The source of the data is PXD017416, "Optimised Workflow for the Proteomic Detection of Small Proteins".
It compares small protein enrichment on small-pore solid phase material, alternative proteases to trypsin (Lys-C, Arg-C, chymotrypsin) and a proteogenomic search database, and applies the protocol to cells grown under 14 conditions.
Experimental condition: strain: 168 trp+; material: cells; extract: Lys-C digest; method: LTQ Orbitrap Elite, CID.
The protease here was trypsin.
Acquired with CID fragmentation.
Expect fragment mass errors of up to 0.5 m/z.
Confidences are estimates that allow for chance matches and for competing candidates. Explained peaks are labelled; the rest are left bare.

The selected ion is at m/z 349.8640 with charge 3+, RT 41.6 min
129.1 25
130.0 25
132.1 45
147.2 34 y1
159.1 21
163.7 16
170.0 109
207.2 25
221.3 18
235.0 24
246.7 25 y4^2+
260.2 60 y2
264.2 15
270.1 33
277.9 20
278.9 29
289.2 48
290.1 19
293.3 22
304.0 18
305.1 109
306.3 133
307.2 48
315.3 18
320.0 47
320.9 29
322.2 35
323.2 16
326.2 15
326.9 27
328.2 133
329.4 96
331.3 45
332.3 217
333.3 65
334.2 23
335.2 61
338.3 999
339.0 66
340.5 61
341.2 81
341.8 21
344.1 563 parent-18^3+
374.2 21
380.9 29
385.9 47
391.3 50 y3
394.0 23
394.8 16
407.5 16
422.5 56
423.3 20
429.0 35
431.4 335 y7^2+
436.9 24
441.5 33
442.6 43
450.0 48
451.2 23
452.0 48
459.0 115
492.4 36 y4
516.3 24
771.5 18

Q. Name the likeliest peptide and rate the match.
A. WRVNTMIK
Confidence: high

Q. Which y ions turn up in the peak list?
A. y1, y2, y3, y4 and y7.